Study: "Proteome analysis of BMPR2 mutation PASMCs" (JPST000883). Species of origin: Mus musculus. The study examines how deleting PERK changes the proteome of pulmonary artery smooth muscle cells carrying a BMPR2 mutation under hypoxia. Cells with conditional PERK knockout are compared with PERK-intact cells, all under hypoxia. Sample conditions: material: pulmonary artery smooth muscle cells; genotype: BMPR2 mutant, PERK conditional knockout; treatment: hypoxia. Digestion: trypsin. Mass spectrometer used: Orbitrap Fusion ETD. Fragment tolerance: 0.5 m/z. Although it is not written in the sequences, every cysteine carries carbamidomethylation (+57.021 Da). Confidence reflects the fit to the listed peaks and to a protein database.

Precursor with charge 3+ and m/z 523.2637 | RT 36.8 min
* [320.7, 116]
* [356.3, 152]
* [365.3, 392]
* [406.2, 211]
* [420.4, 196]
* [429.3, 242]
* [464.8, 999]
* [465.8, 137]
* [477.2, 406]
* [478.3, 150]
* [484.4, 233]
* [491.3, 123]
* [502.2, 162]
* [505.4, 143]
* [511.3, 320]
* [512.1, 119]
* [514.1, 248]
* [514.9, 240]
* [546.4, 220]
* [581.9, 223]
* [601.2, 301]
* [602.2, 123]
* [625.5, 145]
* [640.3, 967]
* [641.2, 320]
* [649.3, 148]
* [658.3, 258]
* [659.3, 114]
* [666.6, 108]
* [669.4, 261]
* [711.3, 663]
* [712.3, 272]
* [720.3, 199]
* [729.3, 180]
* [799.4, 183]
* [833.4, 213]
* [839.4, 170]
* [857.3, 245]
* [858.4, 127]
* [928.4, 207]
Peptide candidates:
#1 MVGDVVGAQAYASTAK, 99%
Modified residues: none
Theoretical neutral mass: 1566.7712 Da
Explained intensity: 78%
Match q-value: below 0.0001
Protein: Interferon-induced transmembrane protein 2 (Ifitm2, Q99J93)
Residues: 88-103
Order taken from the database: M1-V2, G3-V5, T14-K16
Ions assigned:
* [320.7, 116] ?
* [356.3, 152] y7++ or b8-H2O++
* [365.3, 392] b8++
* [406.2, 211] y4
* [420.4, 196] y8++ or b9-H2O++
* [429.3, 242] b9++
* [464.8, 999] b10++
* [465.8, 137] ?
* [477.2, 406] y5
* [478.3, 150] y5 isotope
* [484.4, 233] y10++
* [491.3, 123] ?
* [502.2, 162] b5
* [505.4, 143] ?
* [511.3, 320] ?
* [512.1, 119] ?
* [514.1, 248] ?
* [514.9, 240] ?
* [546.4, 220] b11++
* [581.9, 223] b12++
* [601.2, 301] b6
* [602.2, 123] b6 isotope
* [625.5, 145] b13++
* [640.3, 967] y6
* [641.2, 320] y6 isotope
* [649.3, 148] ?
* [658.3, 258] b7
* [659.3, 114] b7 isotope
* [666.6, 108] ?
* [669.4, 261] y14++
* [711.3, 663] y7
* [712.3, 272] y7 isotope
* [720.3, 199] ?
* [729.3, 180] b8
* [799.4, 183] ?
* [833.4, 213] ?
* [839.4, 170] y8
* [857.3, 245] b9
* [858.4, 127] b9 isotope
* [928.4, 207] b10